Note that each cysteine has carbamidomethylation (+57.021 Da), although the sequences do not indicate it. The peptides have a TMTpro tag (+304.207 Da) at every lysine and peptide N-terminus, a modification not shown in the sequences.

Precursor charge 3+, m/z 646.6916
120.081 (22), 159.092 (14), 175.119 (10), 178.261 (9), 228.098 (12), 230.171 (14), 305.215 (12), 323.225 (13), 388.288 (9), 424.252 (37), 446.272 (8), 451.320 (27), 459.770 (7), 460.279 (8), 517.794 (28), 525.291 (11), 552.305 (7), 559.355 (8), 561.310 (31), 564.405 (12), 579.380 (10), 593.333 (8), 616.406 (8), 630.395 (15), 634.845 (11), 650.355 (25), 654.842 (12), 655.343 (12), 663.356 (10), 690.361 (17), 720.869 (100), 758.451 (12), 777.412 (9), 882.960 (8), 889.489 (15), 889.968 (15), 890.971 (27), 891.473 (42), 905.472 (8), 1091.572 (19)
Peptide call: RISADAMMQALLGTR - near certain, 99%
Modified residues: only the fixed ones | Molecular formula: C75[13C]7H145N23[15N]2O24S2 | Monoisotopic mass: 1937.0511 Da | Mass error: +1.0 ppm | Matched intensity: 29% | Backbone bonds with an ion: 8 of 14 | Species: Mus musculus | Neutral mass: 1937.053 Da | Peptide ends: one end was not made by the enzyme | Order taken from the database: R1-D5, L12-T14
Explained peaks:
120.081 22 none
159.092 14 none
175.119 10 y1
178.261 9 none
228.098 12 none
230.171 14 none
305.215 12 intact tag
323.225 13 none
388.288 9 none
424.252 37 b5++
446.272 8 y4
451.320 27 none
459.770 7 b6++
460.279 8 none
517.794 28 none
525.291 11 b7++
552.305 7 none
559.355 8 y5
561.310 31 none
564.405 12 none
579.380 10 none
593.333 8 none
616.406 8 none
630.395 15 y6
634.845 11 none
650.355 25 none
654.842 12 b9++
655.343 12 b9++ 13C
663.356 10 none
690.361 17 b10++
720.869 100 none
758.451 12 y7
777.412 9 none
882.960 8 none
889.489 15 y8
889.968 15 none
890.971 27 none
891.473 42 none
905.472 8 none
1091.572 19 y10

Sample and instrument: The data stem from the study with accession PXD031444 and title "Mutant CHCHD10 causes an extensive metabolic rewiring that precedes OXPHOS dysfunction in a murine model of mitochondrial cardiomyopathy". The sample comes from Mus musculus. Conditions of this sample: material: heart. Proteins were subjected to digestion with trypsin. Acquired on Orbitrap Fusion Lumos with HCD.